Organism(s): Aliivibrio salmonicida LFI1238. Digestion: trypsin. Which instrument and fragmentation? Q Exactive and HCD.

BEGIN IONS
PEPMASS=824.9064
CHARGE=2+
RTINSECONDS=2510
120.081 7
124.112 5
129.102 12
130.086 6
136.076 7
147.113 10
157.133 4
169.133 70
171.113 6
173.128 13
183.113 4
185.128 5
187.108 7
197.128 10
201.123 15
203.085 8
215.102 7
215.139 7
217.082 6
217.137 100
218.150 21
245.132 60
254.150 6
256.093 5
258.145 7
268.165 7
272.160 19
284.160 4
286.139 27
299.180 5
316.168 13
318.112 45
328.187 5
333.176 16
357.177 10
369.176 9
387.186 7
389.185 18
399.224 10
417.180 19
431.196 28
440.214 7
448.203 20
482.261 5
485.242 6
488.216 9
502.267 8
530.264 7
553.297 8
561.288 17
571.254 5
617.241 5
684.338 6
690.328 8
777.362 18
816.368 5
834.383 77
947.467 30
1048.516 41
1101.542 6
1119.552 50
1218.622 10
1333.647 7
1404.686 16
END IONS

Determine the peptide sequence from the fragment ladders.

Precursor m/z = 824.9064, charge = 2+, neutral mass = 1647.798 Da.

Take water plus a proton (19.018) as the start and read the y series from the C-terminus:
y1 147.113: +128.095 = K
y2 218.150: +71.037 = A
y3 333.176: +115.026 = D
y4 448.203: +115.027 = D
y5 561.288: +113.085 = L/I
y6 690.328: +129.040 = E
y7 777.362: +87.034 = S
y8 834.383: +57.021 = G
y9 947.467: +113.084 = L/I
y10 1048.516: +101.049 = T
y11 1119.552: +71.036 = A
y12 1218.622: +99.070 = V
y13 1333.647: +115.025 = D
y14 1404.686: +71.039 = A
From the final y ion to the whole peptide (MH+): 244.12 = a gap consistent with F + P, or L/I + M

b ions: N-terminus first, starting mass one proton (1.007):
b2 245.132: +244.125 = a gap consistent with F + P, or L/I + M
b3 316.168: +71.036 = A
b4 431.196: +115.028 = D
b5 530.264: +99.068 = V

What the steps support is <244.125>ADVATLGSELDDAK; they leave the rest open. I and L are not distinguished.

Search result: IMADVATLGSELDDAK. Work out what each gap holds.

Gap 244.125 -> IM (244.125)
Peptide mass: 1647.803 Da (calculated).

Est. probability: 99%
Matched peaks:
y1	147.113
y2	218.150
y3	333.176
y4	448.203
y5	561.288
y6	690.328
y7	777.362
y8	834.383
y9	947.467
y10	1048.516
y11	1119.552
y12	1218.622
y13	1333.647
y14	1404.686
b2	245.132
b3	316.168
b4	431.196
b5	530.264
y1-H2O	129.102
y1-NH3	130.086
y2-NH3	201.123
y8-H2O	816.368
y11-H2O	1101.542
b7-H2O	684.338
a2	217.137
a5	502.267
int VA	171.113
int DV-CO	187.108
int TL-H2O	197.128
int MA	203.085
int DV	215.102
int TL	215.139
int SE	217.082
int VAT-H2O	254.150
int LGS	258.145
int VAT	272.160
int ADV	286.139
int MAD	318.112
int ADVA	357.177
int DVAT	387.186
int MADV	417.180